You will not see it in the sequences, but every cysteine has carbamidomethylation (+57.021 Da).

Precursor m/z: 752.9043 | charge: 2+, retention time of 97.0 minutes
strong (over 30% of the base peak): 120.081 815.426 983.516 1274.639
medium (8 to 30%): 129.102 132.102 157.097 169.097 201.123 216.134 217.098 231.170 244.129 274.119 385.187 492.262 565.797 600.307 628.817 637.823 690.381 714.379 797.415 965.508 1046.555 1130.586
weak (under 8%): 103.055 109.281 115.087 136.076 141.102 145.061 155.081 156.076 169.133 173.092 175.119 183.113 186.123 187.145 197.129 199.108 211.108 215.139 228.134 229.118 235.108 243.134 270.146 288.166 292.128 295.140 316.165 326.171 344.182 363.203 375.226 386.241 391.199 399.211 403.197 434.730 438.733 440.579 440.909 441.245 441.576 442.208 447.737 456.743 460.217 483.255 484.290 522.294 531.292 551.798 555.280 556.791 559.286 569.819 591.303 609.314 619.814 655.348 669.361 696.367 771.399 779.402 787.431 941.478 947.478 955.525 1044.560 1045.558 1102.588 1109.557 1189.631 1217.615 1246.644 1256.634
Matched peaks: imm(F) at 120.081 | int. GV-CO at 129.102 | y1 at 132.102 | int. PA-CO at 141.102 | int. SG at 145.061 | int. GV at 157.097 | int. PA at 169.097 | int. TP at 199.108 | a2 at 201.123 | b2-H2O at 211.108 | int. FS-H2O at 217.098 | b2 at 229.118 | y2 at 231.170 | int. FS at 235.108 | int. SGV at 244.129 | int. TPA at 270.146 | int. FSG-H2O at 274.119 | int. FSG at 292.128 | int. PAF at 316.165 | y4 at 375.226 | int. FSGV at 391.199 | b7-H2O++ at 399.211 | int. PAFS at 403.197 | b8-H2O++ at 447.737 | b8++ at 456.743 | int. PAFSG at 460.217 | b9-H2O++ at 483.255 | b4 at 484.290 | b9++ at 492.262 | y5 at 522.294 | b10-H2O++ at 556.791 | int. PAFSGV at 559.286 | b10++ at 565.797 | b11-H2O++ at 600.307 | b11++ at 609.314 | b12-H2O++ at 628.817 | b12++ at 637.823 | y7 at 690.381 | b6-H2O at 696.367 | b6 at 714.379 | a7 at 787.431 | b7-H2O at 797.415 | b7 at 815.426 | a9 at 955.525 | b9-H2O at 965.508 | b9 at 983.516 | a10 at 1102.588 | b10 at 1130.586 | b11 at 1217.615 | a12 at 1246.644 | b12-H2O at 1256.634 | b12 at 1274.639
Possible identities:
  EVVRTETPAFSGVL | very high, 99%
Mods: none
Theoretical neutral mass: 1503.7933 Da
Error: +0.5 ppm
Share of listed intensity explained: 77%
Cleavage: one end was not made by the enzyme
Order not fixed by the main ion series: E1-V2, V3-R4, T5-E6

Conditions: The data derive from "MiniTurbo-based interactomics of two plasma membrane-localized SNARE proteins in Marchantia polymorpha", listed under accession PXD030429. The sample was taken from Marchantia polymorpha. The enzyme used for digestion was trypsin. Recorded with HCD fragmentation (instrument: Q Exactive).